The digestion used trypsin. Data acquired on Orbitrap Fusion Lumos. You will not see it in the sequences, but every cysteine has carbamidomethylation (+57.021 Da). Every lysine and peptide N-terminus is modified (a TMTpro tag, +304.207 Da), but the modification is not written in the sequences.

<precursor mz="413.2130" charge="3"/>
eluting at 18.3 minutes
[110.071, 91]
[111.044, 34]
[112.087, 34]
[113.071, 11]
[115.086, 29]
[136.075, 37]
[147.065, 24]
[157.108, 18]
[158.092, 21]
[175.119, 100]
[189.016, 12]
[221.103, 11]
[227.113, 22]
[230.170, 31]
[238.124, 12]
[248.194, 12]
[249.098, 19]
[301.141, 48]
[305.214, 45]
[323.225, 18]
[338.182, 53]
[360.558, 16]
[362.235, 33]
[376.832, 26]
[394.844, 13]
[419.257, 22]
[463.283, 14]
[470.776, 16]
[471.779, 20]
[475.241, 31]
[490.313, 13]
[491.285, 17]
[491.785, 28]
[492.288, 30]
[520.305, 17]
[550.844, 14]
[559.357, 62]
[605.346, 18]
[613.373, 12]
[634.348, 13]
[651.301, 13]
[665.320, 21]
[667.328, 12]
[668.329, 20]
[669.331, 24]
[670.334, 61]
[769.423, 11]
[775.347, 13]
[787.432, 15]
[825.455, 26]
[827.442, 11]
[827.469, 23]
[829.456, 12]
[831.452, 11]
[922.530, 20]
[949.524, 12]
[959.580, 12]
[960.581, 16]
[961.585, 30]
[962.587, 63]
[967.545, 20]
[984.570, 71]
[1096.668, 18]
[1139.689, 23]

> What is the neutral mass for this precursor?
1236.617 Da, the result of (m/z minus 1.00728) times 3.

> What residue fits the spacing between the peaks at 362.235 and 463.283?
It works out to 101.048, which fits threonine (T) (residue mass 101.048).

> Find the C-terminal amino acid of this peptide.
Arginine, symbol R.

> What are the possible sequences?
GTGNEHYR (99%)

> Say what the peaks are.
110.071 immonium H, 112.087 immonium R-NH3, 136.075 immonium Y, 157.108 y1-H2O, 158.092 y1-NH3, 175.119 y1, 238.124 y3++, 305.214 intact tag, 338.182 y2, 362.235 b1, 463.283 b2, 475.241 y3, 520.305 b3, 634.348 b4, 775.347 y6

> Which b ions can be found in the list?
b1, b2, b3 and b4.

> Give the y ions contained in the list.
y1, y2, y3 and y6.